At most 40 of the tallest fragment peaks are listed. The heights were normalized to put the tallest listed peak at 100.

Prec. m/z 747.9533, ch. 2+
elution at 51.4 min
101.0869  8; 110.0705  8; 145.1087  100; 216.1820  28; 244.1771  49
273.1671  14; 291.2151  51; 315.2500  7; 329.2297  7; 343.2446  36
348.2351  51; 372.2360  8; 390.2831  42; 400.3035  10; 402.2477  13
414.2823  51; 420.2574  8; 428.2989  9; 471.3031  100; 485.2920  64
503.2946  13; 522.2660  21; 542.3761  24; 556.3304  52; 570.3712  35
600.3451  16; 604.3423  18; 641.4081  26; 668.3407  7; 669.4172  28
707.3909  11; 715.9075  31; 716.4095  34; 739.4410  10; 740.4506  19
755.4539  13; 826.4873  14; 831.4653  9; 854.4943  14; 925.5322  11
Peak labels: y1 +K(+144.10) (291.2151), y2 +H(+57.02) (485.2920), y3 +A (556.3304), y4 +L (669.4172), y5 +A (740.4506), y6 +N (854.4943), y7 +A (925.5322), b1 +(+144.10)-V (244.1771), b2 +V (343.2446), b3 +A (414.2823), b4 +G (471.3031), b5 +V (570.3712), b6 +A (641.4081), b7 +N (755.4539), b8 +A (826.4873), a1 (216.1820), a2 (315.2500), a5 (542.3761), parent-17^2 (739.4410), immonium H (110.0705), intact tag (145.1087)
Top hit: (+144.10)-VVAGVANALAH(+57.02)K(+144.10)
Conf.: fairly confident
Modified residues: an iTRAQ 4-plex tag on the N-terminus, carbamidomethylation on H11 and an iTRAQ 4-plex tag on K12; Elemental formula: C61[13C]6H115N19[15N]2O17; Calculated monoisotopic mass: 1493.8922 Da; Mass error: -0.1 ppm; Intensity explained: 69%; Bond coverage: 11 of 11; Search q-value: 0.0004; Neutral mass: 1493.892 Da

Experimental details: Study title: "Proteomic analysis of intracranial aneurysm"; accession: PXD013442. The sample material stems from Homo sapiens. The study examines the proteomic basis of intracranial aneurysm formation, rupture and subsequent cerebral vasospasm. Pooled brain vessel tissue and serum from three patient subgroups with intracranial aneurysm and a control group without cerebrovascular disorder were compared by iTRAQ labelling, with each run holding all four groups. Experimental condition: material: brain vessel tissue; groups in itraq mix: control and three intracranial aneurysm subgroups (pooled). Protein digestion was performed with trypsin. Mass spectrometer LTQ Orbitrap, fragmentation HCD.